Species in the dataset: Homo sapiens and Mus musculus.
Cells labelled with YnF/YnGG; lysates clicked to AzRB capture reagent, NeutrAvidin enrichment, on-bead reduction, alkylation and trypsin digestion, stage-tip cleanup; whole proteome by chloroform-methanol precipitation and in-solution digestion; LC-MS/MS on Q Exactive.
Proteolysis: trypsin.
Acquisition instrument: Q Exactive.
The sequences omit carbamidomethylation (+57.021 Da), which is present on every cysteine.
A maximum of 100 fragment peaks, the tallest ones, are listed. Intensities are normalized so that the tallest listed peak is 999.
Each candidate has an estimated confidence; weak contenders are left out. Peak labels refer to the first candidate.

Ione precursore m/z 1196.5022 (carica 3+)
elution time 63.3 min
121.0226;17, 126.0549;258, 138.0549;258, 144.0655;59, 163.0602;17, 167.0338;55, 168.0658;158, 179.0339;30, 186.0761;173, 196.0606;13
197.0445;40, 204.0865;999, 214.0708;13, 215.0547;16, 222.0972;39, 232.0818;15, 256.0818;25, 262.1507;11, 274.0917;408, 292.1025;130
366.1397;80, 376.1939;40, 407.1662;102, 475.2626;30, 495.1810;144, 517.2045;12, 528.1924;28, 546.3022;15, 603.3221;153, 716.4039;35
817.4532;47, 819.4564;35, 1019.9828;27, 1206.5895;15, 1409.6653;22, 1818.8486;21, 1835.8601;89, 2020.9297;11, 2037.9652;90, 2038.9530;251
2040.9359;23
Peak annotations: {"138.0549": "oxonium HexNAc fragment", "144.0655": "oxonium HexNAc fragment", "168.0658": "oxonium HexNAc-2H2O", "186.0761": "oxonium HexNAc-H2O", "204.0865": "oxonium HexNAc", "262.1507": "y2", "274.0917": "oxonium NeuAc-H2O", "292.1025": "oxonium NeuAc", "366.1397": "oxonium HexHexNAc", "376.1939": "y3", "475.2626": "y4", "517.2045": "b4", "528.1924": "oxonium Hex2HexNAc", "546.3022": "y5", "603.3221": "y6", "716.4039": "y7", "817.4532": "y8", "1019.9828": "Y1^2+", "1206.5895": "y12", "1835.8601": "Y0", "2038.9530": "Y1"}
Proposed sequence: WTNDLGSN(+1751.62)MTIGAVNSR, probability 90%
Formula: C143H231N29O75S
Precursor mass error: -0.7 ppm
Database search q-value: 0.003
Species: Gallus gallus
Neutral mass: 3586.485 Da